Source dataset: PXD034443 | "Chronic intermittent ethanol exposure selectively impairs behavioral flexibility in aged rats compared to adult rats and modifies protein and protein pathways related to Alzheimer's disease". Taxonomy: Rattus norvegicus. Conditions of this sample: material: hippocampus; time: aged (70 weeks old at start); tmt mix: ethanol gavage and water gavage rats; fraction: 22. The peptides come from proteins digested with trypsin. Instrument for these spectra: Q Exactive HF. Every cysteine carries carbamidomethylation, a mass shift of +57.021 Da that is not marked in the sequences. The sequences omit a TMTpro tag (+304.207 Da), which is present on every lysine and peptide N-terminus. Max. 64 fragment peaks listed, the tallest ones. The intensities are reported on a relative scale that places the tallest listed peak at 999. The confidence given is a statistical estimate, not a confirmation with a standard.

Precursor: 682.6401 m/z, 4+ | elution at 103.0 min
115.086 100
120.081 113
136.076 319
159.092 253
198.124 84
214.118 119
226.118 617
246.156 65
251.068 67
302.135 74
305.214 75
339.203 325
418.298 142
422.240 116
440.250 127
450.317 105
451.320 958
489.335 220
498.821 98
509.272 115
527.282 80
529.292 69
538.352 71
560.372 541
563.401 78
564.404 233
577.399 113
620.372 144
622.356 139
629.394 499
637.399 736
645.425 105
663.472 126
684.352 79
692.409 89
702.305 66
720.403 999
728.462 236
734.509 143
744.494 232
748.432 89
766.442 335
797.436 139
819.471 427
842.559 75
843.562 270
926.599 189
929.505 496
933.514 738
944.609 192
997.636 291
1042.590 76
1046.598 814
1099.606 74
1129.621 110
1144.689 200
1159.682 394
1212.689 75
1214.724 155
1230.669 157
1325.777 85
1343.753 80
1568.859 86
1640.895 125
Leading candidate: LAACVNLIPQITSIYEWK (0.99)
Modified residues: only the fixed ones
Elemental formula: C114[13C]14H205N25[15N]4O33S
Theoretical neutral mass: 2726.5326 Da
Bonds covered: 16 of 17
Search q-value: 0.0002
Source protein: Protein CutA (Cuta, Q6MGD0)
Location: 91-108
Organism: Rattus norvegicus
Observed mass: 2726.531 Da
Peak identities:
y1 +K 451.320
y2 +W 637.399
y3 +E 766.442
y4 +Y 929.505
y5 +I 1042.590
y6 +S 1129.621
y7 +T 1230.669
y8 +I 1343.753
y10 +PQ 1568.859
b1 +L 418.298
b2 +A 489.335
b3 +A 560.372
b4 +C 720.403
b5 +V 819.471
b6 +N 933.514
b7 +L 1046.598
b8 +I 1159.682
y2-NH3 620.372
y3-H2O 748.432
a4 692.409
int(PQ-CO) 198.124
int(VN) 214.118
int(PQ) 226.118
int(IPQ) 339.203
int(PQIT) 440.250
int(PQITS) 527.282
immonium Y 136.076
immonium W 159.092
cleaved tag 305.214
Probably co-isolated: IVQVVTAEAVAVLK (3+, m/z 683.44): y2 564.404, b3 645.425, y3 663.472, y4 734.509, b4 744.494, b5 843.562, b6 944.609, b8 1144.689